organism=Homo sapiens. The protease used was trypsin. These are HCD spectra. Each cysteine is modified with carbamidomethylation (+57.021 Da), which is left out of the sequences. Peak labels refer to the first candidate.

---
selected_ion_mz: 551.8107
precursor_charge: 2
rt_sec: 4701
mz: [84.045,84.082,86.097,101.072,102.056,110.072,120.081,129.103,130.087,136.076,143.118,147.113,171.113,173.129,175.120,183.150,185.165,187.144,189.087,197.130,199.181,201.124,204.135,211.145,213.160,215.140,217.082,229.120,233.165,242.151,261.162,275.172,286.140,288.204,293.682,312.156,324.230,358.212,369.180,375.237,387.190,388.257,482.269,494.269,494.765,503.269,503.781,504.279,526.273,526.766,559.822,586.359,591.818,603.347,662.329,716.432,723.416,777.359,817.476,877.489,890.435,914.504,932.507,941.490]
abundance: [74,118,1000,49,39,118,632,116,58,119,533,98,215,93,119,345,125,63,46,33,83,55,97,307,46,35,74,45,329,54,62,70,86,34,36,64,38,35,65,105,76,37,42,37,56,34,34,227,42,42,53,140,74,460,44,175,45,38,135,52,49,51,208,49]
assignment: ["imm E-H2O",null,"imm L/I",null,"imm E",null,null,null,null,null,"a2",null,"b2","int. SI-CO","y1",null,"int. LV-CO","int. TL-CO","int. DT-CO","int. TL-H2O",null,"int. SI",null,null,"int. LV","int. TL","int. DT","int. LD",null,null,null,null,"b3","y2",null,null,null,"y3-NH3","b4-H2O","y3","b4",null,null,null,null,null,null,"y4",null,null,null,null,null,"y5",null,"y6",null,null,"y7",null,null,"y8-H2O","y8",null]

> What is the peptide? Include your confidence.
GLDTLVESIR
Confidence: near certain
Next best: nothing close
Another precursor seems to contribute: LFPLIQAM[Oxidation]HPTLAGK, 3+, precursor 551.64. Ions: y1 147.113, y2 204.135, b2 261.162, y3 275.172, y4 388.257, y6 586.359, y7 723.416, y9 941.490